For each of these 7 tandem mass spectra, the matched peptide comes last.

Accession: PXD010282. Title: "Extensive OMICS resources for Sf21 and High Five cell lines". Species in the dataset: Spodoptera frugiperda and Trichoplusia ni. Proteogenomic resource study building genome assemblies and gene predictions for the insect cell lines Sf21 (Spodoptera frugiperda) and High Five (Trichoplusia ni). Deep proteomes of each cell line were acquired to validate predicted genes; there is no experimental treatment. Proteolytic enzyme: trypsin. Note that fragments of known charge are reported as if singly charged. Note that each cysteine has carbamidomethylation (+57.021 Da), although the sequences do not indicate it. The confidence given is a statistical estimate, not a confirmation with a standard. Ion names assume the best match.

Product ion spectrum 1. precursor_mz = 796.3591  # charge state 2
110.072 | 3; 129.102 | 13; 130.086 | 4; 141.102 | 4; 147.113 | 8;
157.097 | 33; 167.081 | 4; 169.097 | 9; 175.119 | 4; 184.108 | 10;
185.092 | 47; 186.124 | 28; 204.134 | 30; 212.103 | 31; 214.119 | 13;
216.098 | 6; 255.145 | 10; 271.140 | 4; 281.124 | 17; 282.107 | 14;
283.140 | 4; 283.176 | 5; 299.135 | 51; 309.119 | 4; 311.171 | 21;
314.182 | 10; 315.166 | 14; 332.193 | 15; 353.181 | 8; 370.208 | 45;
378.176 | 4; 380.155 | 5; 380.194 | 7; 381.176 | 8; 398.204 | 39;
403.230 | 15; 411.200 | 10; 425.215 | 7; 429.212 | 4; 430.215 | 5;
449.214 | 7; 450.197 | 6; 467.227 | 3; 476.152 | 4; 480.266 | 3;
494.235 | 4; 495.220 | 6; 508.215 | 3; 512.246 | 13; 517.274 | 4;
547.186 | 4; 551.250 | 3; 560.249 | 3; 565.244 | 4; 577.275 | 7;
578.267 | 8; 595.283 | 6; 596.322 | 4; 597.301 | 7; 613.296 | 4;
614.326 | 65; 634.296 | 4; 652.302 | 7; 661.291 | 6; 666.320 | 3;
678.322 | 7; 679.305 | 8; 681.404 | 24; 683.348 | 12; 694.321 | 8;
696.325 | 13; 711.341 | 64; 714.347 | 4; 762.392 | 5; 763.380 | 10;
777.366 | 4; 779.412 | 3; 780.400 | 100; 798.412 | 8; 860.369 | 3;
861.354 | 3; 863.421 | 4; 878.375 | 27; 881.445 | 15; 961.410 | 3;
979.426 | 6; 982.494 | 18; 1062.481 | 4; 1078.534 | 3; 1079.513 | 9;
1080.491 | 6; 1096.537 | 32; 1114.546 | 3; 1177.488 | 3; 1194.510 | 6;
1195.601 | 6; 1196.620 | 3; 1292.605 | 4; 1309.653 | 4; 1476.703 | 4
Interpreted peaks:
m/z 147.113: y1
m/z 204.134: y2
m/z 332.193: y3
m/z 403.230: y4
m/z 517.274: y5
m/z 614.326: y6
m/z 878.375: y8
m/z 979.426: y9
m/z 1194.510: y11
m/z 185.092: b2
m/z 299.135: b3
m/z 398.204: b4
m/z 512.246: b5
m/z 613.296: b6
m/z 714.347: b7
m/z 129.102: y1-H2O
m/z 130.086: y1-NH3
m/z 186.124: y2-H2O
m/z 314.182: y3-H2O
m/z 315.166: y3-NH3
m/z 597.301: y6-NH3
m/z 683.348: y7-H3PO4
m/z 780.400: y8-H3PO4
m/z 860.369: y8-H2O
m/z 861.354: y8-NH3
m/z 881.445: y9-H3PO4
m/z 961.410: y9-H2O
m/z 982.494: y10-H3PO4
m/z 1096.537: y11-H3PO4
m/z 1177.488: y11-NH3
m/z 1195.601: y12-H3PO4
m/z 1309.653: y13-H3PO4
m/z 167.081: b2-H2O
m/z 281.124: b3-H2O
m/z 282.107: b3-NH3
m/z 380.194: b4-H2O
m/z 381.176: b4-NH3
m/z 494.235: b5-H2O
m/z 495.220: b5-NH3
m/z 595.283: b6-H2O
m/z 696.325: b7-H2O
m/z 157.097: a2
m/z 271.140: a3
m/z 370.208: a4
m/z 184.108: internal PN-CO
m/z 212.103: internal PN
m/z 214.119: internal NV
m/z 216.098: internal NT
m/z 283.140: internal PNA
m/z 311.171: internal PNV
m/z 411.200: internal PNAQ
m/z 425.215: internal PNVN
m/z 429.212: internal NVNT
m/z 476.152: internal PS[Phospho]PN
Ranking:
  SPNVNTTPS[Phospho]PNAQGK (0.99)

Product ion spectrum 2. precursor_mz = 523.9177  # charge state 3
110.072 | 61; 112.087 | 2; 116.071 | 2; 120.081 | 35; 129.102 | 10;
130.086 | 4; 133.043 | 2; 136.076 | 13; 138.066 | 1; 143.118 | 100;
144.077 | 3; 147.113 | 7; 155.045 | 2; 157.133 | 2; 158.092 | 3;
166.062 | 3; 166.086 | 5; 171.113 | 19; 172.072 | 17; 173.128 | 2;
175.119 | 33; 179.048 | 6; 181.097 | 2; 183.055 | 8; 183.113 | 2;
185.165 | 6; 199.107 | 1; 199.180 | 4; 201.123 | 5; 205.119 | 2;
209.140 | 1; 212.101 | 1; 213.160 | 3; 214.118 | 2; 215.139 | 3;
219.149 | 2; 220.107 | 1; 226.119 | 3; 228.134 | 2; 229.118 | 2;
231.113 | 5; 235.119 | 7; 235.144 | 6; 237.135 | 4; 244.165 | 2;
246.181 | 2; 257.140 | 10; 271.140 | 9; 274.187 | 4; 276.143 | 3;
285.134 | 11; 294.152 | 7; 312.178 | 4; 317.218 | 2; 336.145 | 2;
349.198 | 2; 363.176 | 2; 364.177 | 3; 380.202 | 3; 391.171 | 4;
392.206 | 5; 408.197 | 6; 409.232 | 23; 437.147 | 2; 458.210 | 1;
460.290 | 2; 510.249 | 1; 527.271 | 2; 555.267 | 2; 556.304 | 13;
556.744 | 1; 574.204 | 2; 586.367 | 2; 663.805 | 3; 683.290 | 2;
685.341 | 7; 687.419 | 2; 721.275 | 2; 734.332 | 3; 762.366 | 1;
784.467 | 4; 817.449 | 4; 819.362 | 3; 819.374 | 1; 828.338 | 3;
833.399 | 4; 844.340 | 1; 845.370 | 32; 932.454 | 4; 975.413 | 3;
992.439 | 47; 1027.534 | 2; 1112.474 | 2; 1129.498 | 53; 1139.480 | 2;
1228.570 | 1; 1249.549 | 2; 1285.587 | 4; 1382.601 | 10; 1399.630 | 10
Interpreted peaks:
m/z 175.119: y1
m/z 312.178: y2
m/z 409.232: y3
m/z 205.119: y3²⁺
m/z 556.304: y4
m/z 685.341: y5
m/z 845.370: y6
m/z 992.439: y7
m/z 1129.498: y8
m/z 1228.570: y9
m/z 1285.587: y10
m/z 1399.630: y11
m/z 171.113: b2
m/z 158.092: y1-NH3
m/z 392.206: y3-NH3
m/z 828.338: y6-NH3
m/z 975.413: y7-NH3
m/z 1112.474: y8-NH3
m/z 556.744: y8-NH3²⁺
m/z 1382.601: y11-NH3
m/z 143.118: a2
m/z 144.077: internal NG-CO
m/z 172.072: internal NG
m/z 209.140: internal VH-CO
m/z 214.118: internal VN
m/z 235.119: internal PH
m/z 237.135: internal VH
m/z 257.140: internal HF-CO
m/z 271.140: internal VNG
m/z 285.134: internal HF
m/z 408.197: internal NGVH
m/z 437.147: internal FCE
m/z 574.204: internal HFCE
m/z 110.072: imm(H)
m/z 112.087: imm(R-NH3)
m/z 120.081: imm(F)
m/z 133.043: imm(C(cam))
Ranking:
  AVNGVHFCEFPHR (0.99)

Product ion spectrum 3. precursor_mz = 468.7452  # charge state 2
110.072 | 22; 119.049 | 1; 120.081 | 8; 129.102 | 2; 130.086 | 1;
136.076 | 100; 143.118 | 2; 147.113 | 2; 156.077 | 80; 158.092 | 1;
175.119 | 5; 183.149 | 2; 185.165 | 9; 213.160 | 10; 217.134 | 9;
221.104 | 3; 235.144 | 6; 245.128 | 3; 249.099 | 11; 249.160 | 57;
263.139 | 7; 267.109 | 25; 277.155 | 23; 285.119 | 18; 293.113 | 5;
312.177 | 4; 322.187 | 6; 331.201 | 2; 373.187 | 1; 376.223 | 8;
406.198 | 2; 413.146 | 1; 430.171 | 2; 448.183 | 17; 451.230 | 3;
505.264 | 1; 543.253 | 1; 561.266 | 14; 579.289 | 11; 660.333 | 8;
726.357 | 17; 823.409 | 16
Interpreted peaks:
m/z 156.077: y1
m/z 285.119: y2
m/z 448.183: y3
m/z 561.266: y4
m/z 660.333: y5
m/z 277.155: b2
m/z 376.223: b3
m/z 267.109: y2-H2O
m/z 430.171: y3-H2O
m/z 543.253: y4-H2O
m/z 249.160: a2
m/z 185.165: internal VL-CO
m/z 213.160: internal VL
m/z 235.144: internal YV-CO
m/z 263.139: internal YV
m/z 293.113: internal YE
m/z 406.198: internal LYE
m/z 505.264: internal VLYE
m/z 110.072: imm(H)
m/z 136.076: imm(Y)
Ranking:
  LYVLYEH (0.99)

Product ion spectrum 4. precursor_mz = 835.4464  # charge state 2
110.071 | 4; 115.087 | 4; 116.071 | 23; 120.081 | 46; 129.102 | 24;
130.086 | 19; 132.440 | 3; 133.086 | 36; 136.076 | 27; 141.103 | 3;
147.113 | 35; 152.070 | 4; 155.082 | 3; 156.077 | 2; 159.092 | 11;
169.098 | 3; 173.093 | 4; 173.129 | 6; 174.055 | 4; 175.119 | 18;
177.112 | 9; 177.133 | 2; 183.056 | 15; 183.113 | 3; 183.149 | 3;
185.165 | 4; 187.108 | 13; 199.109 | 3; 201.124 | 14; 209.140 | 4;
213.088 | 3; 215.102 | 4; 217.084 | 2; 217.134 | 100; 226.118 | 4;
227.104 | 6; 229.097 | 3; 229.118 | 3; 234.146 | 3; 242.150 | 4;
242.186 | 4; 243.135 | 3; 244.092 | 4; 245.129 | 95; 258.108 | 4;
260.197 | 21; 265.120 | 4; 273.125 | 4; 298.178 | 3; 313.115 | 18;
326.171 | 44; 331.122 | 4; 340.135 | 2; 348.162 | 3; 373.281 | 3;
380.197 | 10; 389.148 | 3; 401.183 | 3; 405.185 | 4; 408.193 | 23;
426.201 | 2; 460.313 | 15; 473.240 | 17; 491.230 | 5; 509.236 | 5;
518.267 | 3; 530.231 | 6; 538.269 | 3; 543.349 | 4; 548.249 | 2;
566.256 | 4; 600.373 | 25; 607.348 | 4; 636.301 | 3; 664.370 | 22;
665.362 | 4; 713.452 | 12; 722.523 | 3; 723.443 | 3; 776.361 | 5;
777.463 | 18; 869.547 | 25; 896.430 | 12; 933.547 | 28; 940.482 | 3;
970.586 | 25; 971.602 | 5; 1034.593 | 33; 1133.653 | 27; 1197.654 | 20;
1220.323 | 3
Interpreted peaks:
m/z 147.113: y1
m/z 260.197: y2
m/z 373.281: y3
m/z 460.313: y4
m/z 607.348: y5
m/z 664.370: y6
m/z 933.547: y9
m/z 1034.593: y10
m/z 1197.654: y11
m/z 229.118: b2
m/z 326.171: b3
m/z 473.240: b4
m/z 636.301: b5
m/z 129.102: y1-H2O
m/z 130.086: y1-NH3
m/z 242.186: y2-H2O
m/z 543.349: y5-CH4SO
m/z 600.373: y6-CH4SO
m/z 713.452: y7-CH4SO
m/z 869.547: y9-CH4SO
m/z 1133.653: y11-CH4SO
m/z 776.361: b7-H2O
m/z 201.124: a2
m/z 298.178: a3
m/z 408.193: internal PFY
m/z 509.236: internal PFYT
m/z 120.081: imm(F)
m/z 136.076: imm(Y)
Ranking:
  [Formyl]-SIPFYTGVLGM[Oxidation]SLLK (0.85)

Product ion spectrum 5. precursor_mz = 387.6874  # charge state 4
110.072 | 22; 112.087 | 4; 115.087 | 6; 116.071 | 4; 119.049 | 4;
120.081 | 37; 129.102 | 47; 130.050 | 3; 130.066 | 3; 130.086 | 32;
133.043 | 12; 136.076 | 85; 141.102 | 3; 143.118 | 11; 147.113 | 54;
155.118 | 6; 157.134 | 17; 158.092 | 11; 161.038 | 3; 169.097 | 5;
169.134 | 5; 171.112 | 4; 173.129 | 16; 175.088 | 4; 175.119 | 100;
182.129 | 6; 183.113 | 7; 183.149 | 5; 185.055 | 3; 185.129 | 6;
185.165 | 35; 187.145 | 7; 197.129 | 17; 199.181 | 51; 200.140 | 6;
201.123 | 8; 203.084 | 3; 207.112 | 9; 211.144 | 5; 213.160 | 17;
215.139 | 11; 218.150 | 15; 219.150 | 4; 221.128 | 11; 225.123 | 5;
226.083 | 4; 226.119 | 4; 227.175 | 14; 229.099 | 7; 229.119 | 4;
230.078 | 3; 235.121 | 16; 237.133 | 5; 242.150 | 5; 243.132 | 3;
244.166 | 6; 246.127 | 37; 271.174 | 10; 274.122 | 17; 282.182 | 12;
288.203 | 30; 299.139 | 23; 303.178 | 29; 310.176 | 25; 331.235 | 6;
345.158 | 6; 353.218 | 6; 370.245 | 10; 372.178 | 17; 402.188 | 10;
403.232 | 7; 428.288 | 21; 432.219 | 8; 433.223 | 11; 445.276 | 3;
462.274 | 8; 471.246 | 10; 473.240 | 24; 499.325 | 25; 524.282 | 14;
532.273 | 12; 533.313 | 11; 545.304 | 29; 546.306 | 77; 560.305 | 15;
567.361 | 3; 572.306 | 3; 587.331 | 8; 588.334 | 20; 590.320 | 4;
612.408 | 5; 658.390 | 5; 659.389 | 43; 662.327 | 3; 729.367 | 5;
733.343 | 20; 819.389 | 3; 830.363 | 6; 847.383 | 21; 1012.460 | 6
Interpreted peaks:
m/z 147.113: y1
m/z 310.176: y2
m/z 473.240: y3
m/z 572.306: y4
m/z 235.121: b2
m/z 372.178: b3
m/z 471.246: b4
m/z 733.343: b6
m/z 847.383: b7
m/z 129.102: y1-H2O
m/z 130.086: y1-NH3
m/z 830.363: b7-NH3
m/z 819.389: a7
m/z 110.072: imm(H)
m/z 120.081: imm(F)
m/z 136.076: imm(Y)
Ranking:
  PHHVFDNEVYYK (0.99)

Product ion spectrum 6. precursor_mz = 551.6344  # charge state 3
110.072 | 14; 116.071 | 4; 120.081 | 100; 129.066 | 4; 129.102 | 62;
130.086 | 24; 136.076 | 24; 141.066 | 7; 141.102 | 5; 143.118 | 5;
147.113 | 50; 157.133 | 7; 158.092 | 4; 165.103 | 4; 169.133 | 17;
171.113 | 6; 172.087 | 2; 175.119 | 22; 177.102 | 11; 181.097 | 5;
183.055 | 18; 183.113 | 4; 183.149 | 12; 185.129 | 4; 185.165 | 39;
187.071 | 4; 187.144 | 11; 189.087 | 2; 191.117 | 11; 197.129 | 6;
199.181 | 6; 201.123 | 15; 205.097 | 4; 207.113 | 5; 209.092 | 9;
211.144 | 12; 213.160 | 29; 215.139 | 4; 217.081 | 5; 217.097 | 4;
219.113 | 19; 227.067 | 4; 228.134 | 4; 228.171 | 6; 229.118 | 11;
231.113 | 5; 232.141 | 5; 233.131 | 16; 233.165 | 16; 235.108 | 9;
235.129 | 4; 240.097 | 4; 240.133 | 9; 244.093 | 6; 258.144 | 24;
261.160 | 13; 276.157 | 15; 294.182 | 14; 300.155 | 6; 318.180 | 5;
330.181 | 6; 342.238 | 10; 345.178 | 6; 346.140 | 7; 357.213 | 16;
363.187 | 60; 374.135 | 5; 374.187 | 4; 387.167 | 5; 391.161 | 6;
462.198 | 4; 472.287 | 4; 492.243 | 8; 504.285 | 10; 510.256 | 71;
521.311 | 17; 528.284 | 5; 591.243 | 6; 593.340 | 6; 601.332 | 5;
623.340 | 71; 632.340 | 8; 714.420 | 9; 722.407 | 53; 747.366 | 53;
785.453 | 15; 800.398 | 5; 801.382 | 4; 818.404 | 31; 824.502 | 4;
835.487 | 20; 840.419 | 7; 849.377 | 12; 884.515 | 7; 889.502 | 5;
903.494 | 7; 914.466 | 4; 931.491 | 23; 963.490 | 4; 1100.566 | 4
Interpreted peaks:
m/z 147.113: y1
m/z 276.157: y2
m/z 363.187: y3
m/z 510.256: y4
m/z 623.340: y5
m/z 722.407: y6
m/z 835.487: y7
m/z 228.171: b2
m/z 357.213: b3
m/z 504.285: b4
m/z 632.340: b5
m/z 747.366: b6
m/z 374.187: b6²⁺
m/z 818.404: b7
m/z 931.491: b8
m/z 129.102: y1-H2O
m/z 130.086: y1-NH3
m/z 258.144: y2-H2O
m/z 345.178: y3-H2O
m/z 492.243: y4-H2O
m/z 889.502: y8-NH3
m/z 211.144: b2-NH3
m/z 800.398: b7-H2O
m/z 801.382: b7-NH3
m/z 914.466: b8-NH3
m/z 903.494: a8
m/z 157.133: internal AL-CO
m/z 185.129: internal AL
m/z 185.165: internal LV-CO
m/z 187.071: internal DA
m/z 189.087: internal SE-CO
m/z 201.123: internal VE-CO
m/z 207.113: internal FS-CO
m/z 213.160: internal LV
m/z 217.081: internal SE
m/z 217.097: internal FS-H2O
m/z 229.118: internal VE
m/z 233.165: internal LF-CO
m/z 235.108: internal FS
m/z 244.093: internal QD
m/z 261.160: internal LF
m/z 300.155: internal DAL
m/z 391.161: internal FQD
m/z 462.198: internal FQDA
m/z 120.081: imm(F)
Ranking:
  KVEFQDALVLFSEK (0.99)

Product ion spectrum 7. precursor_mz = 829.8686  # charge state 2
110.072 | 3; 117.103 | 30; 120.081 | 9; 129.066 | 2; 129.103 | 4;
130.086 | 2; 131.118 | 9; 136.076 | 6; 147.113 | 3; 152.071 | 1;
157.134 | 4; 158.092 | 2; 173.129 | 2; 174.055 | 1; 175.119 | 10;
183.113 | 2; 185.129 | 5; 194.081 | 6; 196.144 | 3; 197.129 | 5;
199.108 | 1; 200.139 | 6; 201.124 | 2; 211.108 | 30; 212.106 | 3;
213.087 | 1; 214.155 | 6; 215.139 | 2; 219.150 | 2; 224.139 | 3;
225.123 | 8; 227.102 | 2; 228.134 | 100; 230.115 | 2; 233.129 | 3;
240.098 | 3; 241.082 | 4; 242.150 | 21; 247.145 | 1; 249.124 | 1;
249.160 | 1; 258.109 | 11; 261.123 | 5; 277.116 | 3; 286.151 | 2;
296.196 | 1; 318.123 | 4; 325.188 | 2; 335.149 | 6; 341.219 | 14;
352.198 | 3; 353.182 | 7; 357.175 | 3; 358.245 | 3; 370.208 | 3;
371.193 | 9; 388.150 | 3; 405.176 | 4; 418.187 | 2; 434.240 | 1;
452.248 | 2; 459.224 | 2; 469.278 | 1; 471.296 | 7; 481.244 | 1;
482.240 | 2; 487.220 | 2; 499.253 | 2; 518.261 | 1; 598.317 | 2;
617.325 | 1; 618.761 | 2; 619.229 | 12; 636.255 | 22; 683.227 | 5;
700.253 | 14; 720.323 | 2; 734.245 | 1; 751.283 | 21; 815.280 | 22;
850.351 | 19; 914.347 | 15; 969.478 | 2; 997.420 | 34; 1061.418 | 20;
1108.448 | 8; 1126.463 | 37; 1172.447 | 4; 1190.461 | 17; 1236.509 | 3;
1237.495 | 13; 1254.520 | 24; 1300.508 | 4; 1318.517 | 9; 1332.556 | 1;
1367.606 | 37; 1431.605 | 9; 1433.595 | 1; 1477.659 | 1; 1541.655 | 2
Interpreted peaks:
m/z 175.119: y1
m/z 335.149: y2
m/z 700.253: y4
m/z 815.280: y5
m/z 914.347: y6
m/z 1061.418: y7
m/z 1190.461: y8
m/z 1318.517: y9
m/z 1431.605: y10
m/z 228.134: b2
m/z 341.219: b3
m/z 469.278: b4
m/z 598.317: b5
m/z 158.092: y1-NH3
m/z 318.123: y2-NH3
m/z 418.187: y3-CH4SO
m/z 636.255: y4-CH4SO
m/z 683.227: y4-NH3
m/z 751.283: y5-CH4SO
m/z 850.351: y6-CH4SO
m/z 997.420: y7-CH4SO
m/z 1126.463: y8-CH4SO
m/z 1172.447: y8-H2O
m/z 1254.520: y9-CH4SO
m/z 1300.508: y9-H2O
m/z 1367.606: y10-CH4SO
m/z 1541.655: y11-H2O
m/z 211.108: b2-NH3
m/z 452.248: b4-NH3
m/z 200.139: a2
m/z 353.182: internal LQE-H2O
m/z 370.208: internal QLQ
m/z 371.193: internal LQE
m/z 405.176: internal QEF
m/z 499.253: internal QLQE
m/z 518.261: internal LQEF
m/z 120.081: imm(F)
Ranking:
  VQLQEFVDW[Dioxidation]M[Oxidation]CR (0.90)